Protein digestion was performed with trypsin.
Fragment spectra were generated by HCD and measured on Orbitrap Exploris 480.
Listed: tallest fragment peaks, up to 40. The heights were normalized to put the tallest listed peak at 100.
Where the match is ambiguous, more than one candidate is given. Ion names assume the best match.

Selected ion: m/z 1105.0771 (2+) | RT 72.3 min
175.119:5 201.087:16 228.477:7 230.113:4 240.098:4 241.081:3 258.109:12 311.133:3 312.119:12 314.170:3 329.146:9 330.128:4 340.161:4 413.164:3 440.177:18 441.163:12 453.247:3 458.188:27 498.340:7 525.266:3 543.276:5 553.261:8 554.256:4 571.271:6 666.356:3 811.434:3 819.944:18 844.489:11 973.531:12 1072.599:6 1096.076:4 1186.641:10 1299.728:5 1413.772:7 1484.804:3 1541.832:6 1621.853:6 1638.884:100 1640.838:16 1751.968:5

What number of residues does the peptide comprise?
21 residues.

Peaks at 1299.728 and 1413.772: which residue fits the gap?
The step is 114.044; asparagine (N) has residue mass 114.043 and matches it.

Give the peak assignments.
175.119 (y1 +R), 498.340 (y4 +PLL), 844.489 (y8), 973.531 (y9 +E), 1072.599 (y10 +V), 1186.641 (y11 +N), 1299.728 (y12 +L), 1413.772 (y13 +N), 1484.804 (y14 +A), 1541.832 (y15 +G), 1638.884 (y16 +P), 819.944 (y16++), 1751.968 (y17 +I), 258.109 (b2 +QE), 329.146 (b3 +A), 458.188 (b4 +E), 571.271 (b5 +I), 1621.853 (y16-NH3), 811.434 (y16-NH3++), 240.098 (b2-H2O), 241.081 (b2-NH3), 311.133 (b3-H2O), 312.119 (b3-NH3), 440.177 (b4-H2O), 441.163 (b4-NH3), 553.261 (b5-H2O), 230.113 (a2), 543.276 (a5), 1096.076 (parent-H2O++), 201.087 (internal EA), 314.170 (internal AEI), 330.128 (internal EAE), 340.161 (internal PGAN), 453.247 (internal PGANL)

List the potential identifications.
QEAEIPGANLNVEGTSTPLLR
Reliability: very strong, 99%